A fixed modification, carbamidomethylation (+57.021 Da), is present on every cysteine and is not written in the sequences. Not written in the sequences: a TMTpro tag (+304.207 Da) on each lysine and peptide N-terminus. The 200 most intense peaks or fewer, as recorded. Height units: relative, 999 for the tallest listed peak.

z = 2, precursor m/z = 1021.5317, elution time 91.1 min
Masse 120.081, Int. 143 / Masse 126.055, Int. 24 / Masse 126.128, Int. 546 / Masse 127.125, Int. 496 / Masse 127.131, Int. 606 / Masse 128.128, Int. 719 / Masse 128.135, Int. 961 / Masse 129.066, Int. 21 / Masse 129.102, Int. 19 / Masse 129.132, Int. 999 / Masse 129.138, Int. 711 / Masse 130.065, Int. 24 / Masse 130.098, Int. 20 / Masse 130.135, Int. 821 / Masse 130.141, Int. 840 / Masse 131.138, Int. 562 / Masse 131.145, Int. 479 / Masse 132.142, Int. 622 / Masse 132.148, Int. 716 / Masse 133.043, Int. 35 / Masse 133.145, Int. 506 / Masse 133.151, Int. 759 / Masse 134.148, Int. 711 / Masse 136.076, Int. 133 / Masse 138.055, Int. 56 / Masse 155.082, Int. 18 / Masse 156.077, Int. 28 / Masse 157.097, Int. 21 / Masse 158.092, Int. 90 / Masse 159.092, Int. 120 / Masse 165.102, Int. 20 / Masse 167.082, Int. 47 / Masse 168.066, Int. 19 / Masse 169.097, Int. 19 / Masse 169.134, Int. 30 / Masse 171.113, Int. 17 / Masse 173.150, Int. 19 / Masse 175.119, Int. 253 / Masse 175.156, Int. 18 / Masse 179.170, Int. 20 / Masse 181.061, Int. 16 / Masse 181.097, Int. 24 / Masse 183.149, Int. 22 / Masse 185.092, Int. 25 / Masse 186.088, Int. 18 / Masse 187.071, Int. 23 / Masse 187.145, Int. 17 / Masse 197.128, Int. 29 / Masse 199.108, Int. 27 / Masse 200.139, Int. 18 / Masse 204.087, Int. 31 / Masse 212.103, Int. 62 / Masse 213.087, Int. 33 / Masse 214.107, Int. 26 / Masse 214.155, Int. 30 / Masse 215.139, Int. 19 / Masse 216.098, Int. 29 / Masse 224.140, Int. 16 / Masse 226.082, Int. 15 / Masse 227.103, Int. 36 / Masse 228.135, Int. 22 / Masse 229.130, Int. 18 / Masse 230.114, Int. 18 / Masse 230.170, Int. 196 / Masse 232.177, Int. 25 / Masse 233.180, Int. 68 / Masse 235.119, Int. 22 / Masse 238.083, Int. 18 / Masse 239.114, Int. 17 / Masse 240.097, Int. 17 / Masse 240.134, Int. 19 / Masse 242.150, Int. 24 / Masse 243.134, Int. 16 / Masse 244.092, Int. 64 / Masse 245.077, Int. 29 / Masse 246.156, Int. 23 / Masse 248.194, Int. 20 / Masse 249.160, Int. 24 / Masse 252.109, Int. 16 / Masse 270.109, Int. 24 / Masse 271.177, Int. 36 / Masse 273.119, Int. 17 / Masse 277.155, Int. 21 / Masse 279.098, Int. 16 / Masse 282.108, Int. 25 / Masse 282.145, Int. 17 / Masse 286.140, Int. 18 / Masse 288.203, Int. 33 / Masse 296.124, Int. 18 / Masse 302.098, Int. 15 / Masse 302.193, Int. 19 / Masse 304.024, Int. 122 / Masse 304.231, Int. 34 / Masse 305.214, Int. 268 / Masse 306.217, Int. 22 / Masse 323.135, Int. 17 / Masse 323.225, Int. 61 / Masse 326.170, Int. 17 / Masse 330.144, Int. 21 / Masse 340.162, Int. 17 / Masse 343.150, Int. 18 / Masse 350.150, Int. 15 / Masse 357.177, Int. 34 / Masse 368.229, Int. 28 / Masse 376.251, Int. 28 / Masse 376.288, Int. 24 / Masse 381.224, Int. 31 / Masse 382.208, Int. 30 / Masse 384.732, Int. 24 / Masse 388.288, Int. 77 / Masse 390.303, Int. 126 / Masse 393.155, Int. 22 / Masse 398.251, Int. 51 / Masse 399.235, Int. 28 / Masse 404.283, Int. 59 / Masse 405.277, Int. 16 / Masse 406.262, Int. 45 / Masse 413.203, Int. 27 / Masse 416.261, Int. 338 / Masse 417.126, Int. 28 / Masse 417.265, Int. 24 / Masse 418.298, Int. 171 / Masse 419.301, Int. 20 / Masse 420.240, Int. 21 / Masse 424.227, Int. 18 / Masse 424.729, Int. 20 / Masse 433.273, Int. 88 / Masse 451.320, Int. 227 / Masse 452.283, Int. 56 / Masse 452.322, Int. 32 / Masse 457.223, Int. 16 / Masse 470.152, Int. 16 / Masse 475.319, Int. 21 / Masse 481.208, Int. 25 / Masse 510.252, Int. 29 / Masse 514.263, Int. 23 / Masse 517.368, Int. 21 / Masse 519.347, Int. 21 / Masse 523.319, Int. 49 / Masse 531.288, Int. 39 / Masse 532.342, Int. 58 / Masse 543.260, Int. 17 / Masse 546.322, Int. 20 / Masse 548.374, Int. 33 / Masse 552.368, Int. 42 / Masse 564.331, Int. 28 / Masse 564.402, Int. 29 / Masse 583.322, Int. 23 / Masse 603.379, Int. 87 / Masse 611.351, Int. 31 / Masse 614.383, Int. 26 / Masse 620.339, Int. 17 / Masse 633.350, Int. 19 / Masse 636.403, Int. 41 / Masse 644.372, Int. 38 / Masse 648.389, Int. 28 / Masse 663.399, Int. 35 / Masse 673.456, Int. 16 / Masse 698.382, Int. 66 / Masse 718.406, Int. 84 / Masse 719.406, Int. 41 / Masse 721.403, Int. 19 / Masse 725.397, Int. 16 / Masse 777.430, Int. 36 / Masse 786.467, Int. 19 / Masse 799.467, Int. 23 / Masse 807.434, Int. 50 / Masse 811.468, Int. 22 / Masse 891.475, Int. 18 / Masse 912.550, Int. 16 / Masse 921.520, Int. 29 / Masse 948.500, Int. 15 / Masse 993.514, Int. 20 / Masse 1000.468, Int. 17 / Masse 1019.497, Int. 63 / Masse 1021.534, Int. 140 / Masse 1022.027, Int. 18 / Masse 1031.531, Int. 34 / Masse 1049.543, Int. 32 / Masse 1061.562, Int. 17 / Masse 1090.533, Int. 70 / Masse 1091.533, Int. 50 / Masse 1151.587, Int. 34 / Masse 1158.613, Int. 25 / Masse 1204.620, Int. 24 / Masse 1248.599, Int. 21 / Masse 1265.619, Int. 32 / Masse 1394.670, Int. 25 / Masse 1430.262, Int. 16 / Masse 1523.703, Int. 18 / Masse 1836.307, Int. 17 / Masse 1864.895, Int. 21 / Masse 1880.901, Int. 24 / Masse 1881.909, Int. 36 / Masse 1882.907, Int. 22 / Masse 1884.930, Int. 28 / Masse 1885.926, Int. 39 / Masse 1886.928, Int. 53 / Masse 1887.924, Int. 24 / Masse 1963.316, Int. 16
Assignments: 126.128 (reporter); 127.125 (reporter); 127.131 (reporter); 128.128 (reporter); 128.135 (reporter); 129.132 (reporter); 129.138 (reporter); 130.135 (reporter); 130.141 (reporter); 131.138 (reporter); 131.145 (reporter); 132.142 (reporter); 132.148 (reporter); 133.145 (reporter); 133.151 (reporter); 134.148 (reporter); 136.076 (imm. Y); 158.092 (y1-NH3); 159.092 (imm. W); 175.119 (y1); 271.177 (y2-NH3); 273.119 (int(NGT)); 288.203 (y2); 305.214 (whole tag); 306.217 (whole tag M+1); 357.177 (int(LDQ)); 390.303 (a1); 398.251 (y3-H2O); 399.235 (y3-NH3); 416.261 (y3); 417.265 (y3 M+1); 418.298 (b1); 419.301 (b1 M+1); 514.263 (y4-NH3); 519.347 (b2); 531.288 (y4); 644.372 (y5); 648.389 (b3); 777.430 (b4); 807.434 (y6); 891.475 (b5); 948.500 (b6); 993.514 (y7); 1021.534 (parent(2+)); 1022.027 (parent(2+) M+1); 1031.531 (b7-H2O); 1049.543 (b7); 1151.587 (y9); 1248.599 (y10-NH3); 1265.619 (y10); 1394.670 (y11); 1523.703 (y12)
Ranked matches:
* LTEENGTWYLDQIR | 0.99
Elemental formula: C85[13C]7H141N21[15N]2O29
Mass error: +2.3 ppm
Bonds covered: 13 of 13
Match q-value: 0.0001
Order not fixed by the main ion series: none

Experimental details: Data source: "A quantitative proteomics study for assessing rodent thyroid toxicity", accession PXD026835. The sample analysed here came from Rattus norvegicus. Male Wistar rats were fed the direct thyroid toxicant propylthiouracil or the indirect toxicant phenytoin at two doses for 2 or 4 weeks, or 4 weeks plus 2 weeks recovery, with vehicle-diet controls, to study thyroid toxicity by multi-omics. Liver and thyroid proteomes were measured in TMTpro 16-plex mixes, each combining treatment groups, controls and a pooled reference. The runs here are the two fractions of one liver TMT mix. The enzyme used for digestion was trypsin. For these measurements the instrument was Q Exactive HF and fragmentation was done by HCD.